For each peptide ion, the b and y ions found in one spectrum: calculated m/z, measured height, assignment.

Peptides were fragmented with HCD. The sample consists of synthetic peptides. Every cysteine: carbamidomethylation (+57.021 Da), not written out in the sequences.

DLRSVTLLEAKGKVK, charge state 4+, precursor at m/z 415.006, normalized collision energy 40
147.113 85 y1
193.113 8 b3^2
229.118 17 b2
236.629 8 b4^2
246.181 37 y2
280.200 7 y5^2
315.719 17 y6^2
336.687 8 b6^2
380.240 14 y7^2
385.219 85 b3
431.298 86 y4
436.782 54 y8^2
472.251 100 b4
493.324 17 y9^2
543.848 8 y10^2
559.393 41 y5
571.320 67 b5
630.430 80 y6
672.367 42 b6
759.472 85 y7
785.452 7 b7
872.556 48 y8

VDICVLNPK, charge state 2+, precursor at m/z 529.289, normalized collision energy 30
147.113 4 y1
215.103 31 b2
244.166 33 y2
328.187 6 b3
358.208 23 y3
365.699 9 y6^2
422.241 24 y7^2
471.293 26 y4
488.217 9 b4
570.361 46 y5
587.286 4 b5
700.370 2 b6
730.392 100 y6
814.413 2 b7
843.476 44 y7
958.503 45 y8

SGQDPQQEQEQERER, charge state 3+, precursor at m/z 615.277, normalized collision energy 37
145.061 10 b2
175.119 9 y1
273.119 5 b3
304.162 2 y2
388.146 5 b4
460.263 2 y3
487.736 5 y7^2
552.257 6 y8^2
616.287 8 y9^2
680.316 11 y10^2
728.842 100 y11^2
786.356 16 y12^2
850.385 2 y13^2

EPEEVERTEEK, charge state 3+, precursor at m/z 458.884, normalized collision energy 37
147.113 100 y1
203.103 4 y3^2
227.103 12 b2
276.155 68 y2
331.677 20 y5^2
356.145 6 b3
396.198 43 y6^2
405.198 6 y3
445.733 71 y7^2
485.727 2 b8^2
506.246 19 y4
510.254 30 y8^2
550.249 3 b9^2
574.775 33 y9^2
623.302 4 y10^2
662.347 26 y5
791.389 55 y6
890.458 42 y7
1019.500 12 y8
1099.490 2 b9
1148.543 5 y9

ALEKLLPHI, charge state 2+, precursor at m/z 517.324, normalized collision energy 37
132.102 2 y1
185.128 28 b2
269.161 46 y2
314.171 3 b3
334.721 1 b6^2
360.742 4 y6^2
366.214 100 y3
425.263 3 y7^2
442.266 3 b4
451.777 2 b8^2
479.298 12 y4
481.805 3 y8^2
555.350 14 b5
592.382 9 y5
668.434 19 b6
720.477 10 y6
765.487 8 b7
849.519 8 y7
902.546 1 b8
962.603 1 y8

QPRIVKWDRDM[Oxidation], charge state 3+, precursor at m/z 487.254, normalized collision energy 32
166.053 51 y1
369.647 4 y5^2
382.220 4 b3
433.695 8 y6^2
437.181 11 y3
454.777 4 b7^2
483.229 9 y7^2
495.304 12 b4
552.208 50 y4
594.372 19 b5
647.854 5 b10^2
666.348 29 y10^2
722.467 18 b6
738.288 100 y5
866.383 17 y6

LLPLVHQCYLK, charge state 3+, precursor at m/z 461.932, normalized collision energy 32
147.113 40 y1
227.175 35 b2
260.197 20 y2
324.228 2 b3
356.178 1 y5^2
423.260 7 y3
424.708 49 y6^2
474.242 34 y7^2
530.784 27 y8^2
579.310 100 y9^2
583.291 21 y4
635.852 3 y10^2
711.349 27 y5
848.408 49 y6
947.477 32 y7
1060.561 10 y8
1157.614 1 y9